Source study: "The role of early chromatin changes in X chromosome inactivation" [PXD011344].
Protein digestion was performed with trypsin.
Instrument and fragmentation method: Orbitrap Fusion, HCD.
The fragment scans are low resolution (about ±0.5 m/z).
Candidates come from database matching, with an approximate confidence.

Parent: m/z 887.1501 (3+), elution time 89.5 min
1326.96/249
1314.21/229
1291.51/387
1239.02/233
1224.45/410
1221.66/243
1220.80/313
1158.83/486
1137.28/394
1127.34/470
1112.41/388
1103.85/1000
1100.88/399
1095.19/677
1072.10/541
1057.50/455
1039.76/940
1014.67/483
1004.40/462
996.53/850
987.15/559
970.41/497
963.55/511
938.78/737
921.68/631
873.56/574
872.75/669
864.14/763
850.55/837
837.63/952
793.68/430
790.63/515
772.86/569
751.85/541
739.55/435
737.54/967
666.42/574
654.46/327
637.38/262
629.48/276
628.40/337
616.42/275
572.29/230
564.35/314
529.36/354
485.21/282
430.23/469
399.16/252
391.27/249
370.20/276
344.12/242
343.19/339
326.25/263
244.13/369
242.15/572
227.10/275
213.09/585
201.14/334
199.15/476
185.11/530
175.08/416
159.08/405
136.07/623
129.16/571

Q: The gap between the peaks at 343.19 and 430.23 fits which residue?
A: The interval measures 87.04 and matches serine (S), residue mass 87.03.

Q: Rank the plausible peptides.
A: LVLQQSDMASGGPADLLLIAHVSPAR (99%)

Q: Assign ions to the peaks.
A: y1 175.08, a2 185.11, b2 213.09, b3 326.25, y3 343.19, y4 430.23, y5 529.36, y6 666.42, y7 737.54, y17++ 837.63, y8 850.55, y19++ 938.78, y9 963.55, y21++ 1039.76, y22++ 1103.85, y24++ 1224.45

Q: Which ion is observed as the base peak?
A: m/z 1103.85 is y22++: the last 22 residues (QSDMASGGPADLLLIAHVSPAR), charge 2+.

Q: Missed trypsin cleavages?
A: There are none.